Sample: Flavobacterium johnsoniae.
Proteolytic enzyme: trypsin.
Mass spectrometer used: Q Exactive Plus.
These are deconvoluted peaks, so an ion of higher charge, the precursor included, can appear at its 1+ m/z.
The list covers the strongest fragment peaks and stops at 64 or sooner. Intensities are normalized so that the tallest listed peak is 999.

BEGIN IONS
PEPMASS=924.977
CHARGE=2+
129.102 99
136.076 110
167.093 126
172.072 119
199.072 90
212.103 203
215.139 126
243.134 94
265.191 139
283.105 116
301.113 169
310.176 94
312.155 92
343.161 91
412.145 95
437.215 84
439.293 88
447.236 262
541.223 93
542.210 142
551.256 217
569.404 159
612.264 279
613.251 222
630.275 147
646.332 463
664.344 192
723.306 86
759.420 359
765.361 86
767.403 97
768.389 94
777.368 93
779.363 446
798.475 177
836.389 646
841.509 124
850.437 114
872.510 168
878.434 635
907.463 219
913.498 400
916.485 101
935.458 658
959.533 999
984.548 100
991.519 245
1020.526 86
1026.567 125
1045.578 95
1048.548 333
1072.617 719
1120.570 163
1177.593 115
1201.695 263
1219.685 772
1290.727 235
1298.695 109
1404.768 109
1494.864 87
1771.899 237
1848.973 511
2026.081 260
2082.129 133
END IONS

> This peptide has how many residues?
A total of 16 residues.

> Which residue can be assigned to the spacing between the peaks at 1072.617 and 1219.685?
That is a gap of 147.068, so it matches phenylalanine (F) (residue mass 147.068).

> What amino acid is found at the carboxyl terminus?
K, that is, lysine.

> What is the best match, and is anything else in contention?
ESLDNAFISIIAQHYK
P(correct): 0.99

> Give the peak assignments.
y2 310.176, y3 447.236, y5 646.332, y6 759.420, y8 959.533, y9 1072.617, y10 1219.685, y11 1290.727, y12 1404.768, b6 630.275, y1-H2O 129.102, b2-H2O 199.072, b3-H2O 312.155, b5-H2O 541.223, b5-NH3 542.210, b6-H2O 612.264, b6-NH3 613.251, internal DNA 301.113, internal LDN 343.161, imm Y 136.076